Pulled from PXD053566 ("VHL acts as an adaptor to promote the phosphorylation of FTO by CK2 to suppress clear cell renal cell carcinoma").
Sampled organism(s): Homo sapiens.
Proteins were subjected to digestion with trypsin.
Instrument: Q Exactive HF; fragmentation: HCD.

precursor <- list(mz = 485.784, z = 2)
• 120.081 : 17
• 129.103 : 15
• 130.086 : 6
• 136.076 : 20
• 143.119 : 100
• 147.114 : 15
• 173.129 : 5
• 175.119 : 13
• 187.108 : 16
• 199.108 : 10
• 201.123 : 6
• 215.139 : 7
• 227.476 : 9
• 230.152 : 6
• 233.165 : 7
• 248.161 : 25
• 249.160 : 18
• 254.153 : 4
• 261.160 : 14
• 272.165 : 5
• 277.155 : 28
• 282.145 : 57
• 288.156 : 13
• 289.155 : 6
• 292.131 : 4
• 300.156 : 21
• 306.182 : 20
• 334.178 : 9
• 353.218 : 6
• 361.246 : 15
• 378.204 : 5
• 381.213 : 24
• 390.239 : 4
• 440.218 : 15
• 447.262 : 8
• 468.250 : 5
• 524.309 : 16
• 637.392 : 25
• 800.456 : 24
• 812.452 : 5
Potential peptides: {"[+57.0215]-IYLYLTK": "85%"}
Modifications: carbamidomethylation on the N-terminus
Chemical formula: C48H75N9O12
Explained intensity: 61%
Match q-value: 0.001
Taxon: Homo sapiens
Residues the ladder does not order: none
Peak annotations: {"y1 +K": 147.114, "y2 +T": 248.161, "y3 +L": 361.246, "y4 +Y": 524.309, "y5 +L": 637.392, "y6 +Y": 800.456, "b2 +[+57.0215]-IY": 334.178, "b3 +L": 447.262, "y1-18": 129.103, "y1-17": 130.086, "y2-18": 230.152, "a1": 143.119, "a2": 306.182, "LT internal": 215.139, "YL-28 internal": 249.160, "YL internal": 277.155, "YLT internal": 378.204, "LYL internal": 390.239, "YLY internal": 440.218, "imm(Y)": 136.076}